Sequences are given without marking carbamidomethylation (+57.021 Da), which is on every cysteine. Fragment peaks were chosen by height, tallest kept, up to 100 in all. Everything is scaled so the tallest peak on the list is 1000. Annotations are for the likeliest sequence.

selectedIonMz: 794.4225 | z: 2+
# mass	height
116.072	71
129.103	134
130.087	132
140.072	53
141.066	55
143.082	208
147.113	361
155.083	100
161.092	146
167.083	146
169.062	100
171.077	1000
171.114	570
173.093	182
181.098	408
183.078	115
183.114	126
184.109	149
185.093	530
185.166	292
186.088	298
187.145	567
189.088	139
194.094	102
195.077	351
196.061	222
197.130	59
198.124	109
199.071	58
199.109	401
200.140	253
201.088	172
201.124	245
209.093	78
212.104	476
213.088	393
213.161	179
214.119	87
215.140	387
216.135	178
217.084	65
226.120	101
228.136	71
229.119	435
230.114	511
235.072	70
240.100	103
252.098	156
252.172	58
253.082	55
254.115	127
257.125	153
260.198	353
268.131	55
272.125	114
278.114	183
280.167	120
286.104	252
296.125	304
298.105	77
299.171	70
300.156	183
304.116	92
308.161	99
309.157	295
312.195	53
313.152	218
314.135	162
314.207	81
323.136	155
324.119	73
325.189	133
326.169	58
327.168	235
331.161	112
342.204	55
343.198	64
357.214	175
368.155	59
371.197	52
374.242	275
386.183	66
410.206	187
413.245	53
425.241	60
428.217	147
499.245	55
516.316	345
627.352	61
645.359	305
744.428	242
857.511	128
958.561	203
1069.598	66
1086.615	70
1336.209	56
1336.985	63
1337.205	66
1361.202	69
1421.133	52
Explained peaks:
129.103,y1-H2O
130.087,y1-NH3
147.113,y1
161.092,a2
171.077,b2-H2O
189.088,b2
254.115,internal EAA-H2O
257.125,internal AAN
260.198,y2
272.125,internal EAA
286.104,b3-H2O
296.125,internal TDP-H2O
299.171,internal ANL
300.156,internal VEA
304.116,b3
309.157,internal PTQ-H2O
313.152,internal TQT-H2O
314.135,internal TDP
314.207,internal TLV
325.189,internal QTL-H2O
327.168,internal PTQ
331.161,internal TQT
342.204,internal LVE
343.198,internal QTL
357.214,y3-NH3
371.197,internal VEAA
374.242,y3
428.217,internal PTQT
516.316,y5
627.352,y6-H2O
645.359,y6
744.428,y7
857.511,y8
958.561,y9
1069.598,y10-NH3
1086.615,y10
Likeliest peptide: STDPTQTLVEAANLK (prob. 99%)
Modified residues: none | Monoisotopic mass: 1586.8152 Da | Precursor mass error: +9.6 ppm | Intensity explained: 39% | Protein: VWFA domain-containing protein (MGAL_10B016145, A0A8B6BU85) | Protein positions: 435-449

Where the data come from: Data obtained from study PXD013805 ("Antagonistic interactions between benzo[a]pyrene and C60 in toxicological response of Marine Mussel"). Organism: Mytilus galloprovincialis. Sample details: material: digestive gland. Enzyme used for proteolysis: trypsin. MS used: LTQ Orbitrap Velos.